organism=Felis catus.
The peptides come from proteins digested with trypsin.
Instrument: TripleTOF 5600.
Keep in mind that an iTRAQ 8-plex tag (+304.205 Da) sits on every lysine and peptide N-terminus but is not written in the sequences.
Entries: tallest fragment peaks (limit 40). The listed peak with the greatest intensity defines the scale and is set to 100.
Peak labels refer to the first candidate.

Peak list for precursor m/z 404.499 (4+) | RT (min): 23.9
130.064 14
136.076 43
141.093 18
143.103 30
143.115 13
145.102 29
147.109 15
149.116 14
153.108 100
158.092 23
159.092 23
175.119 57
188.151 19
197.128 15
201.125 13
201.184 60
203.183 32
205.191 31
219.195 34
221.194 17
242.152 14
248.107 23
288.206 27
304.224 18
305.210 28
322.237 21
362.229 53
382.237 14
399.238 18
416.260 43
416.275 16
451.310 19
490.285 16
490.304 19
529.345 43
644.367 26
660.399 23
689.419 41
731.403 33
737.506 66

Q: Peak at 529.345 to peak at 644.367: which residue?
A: The spacing of 115.022 matches aspartate (D), whose residue mass is 115.027.

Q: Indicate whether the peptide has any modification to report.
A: None.

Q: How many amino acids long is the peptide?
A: A total of 8 residues.

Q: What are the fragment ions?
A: {"175.119": "y1", "288.206": "y2", "416.260": "y3", "529.345": "y4", "644.367": "y5", "731.403": "y6", "737.506": "b1", "158.092": "y1-NH3", "399.238": "y3-NH3", "305.210": "intact tag"}

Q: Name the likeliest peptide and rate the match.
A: {"KFSDIQIR": "99%"}

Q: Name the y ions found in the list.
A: y1, y2, y3, y4, y5 and y6.

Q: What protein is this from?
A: C-1-tetrahydrofolate synthase, cytoplasmic (MTHFD1, A0ABI8A560), residues 488 to 495.

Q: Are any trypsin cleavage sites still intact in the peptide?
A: Yes: after K1 (1 in all).

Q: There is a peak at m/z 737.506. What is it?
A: At m/z 737.506 the ion is b1, which denotes the first residue (K), charge 1+.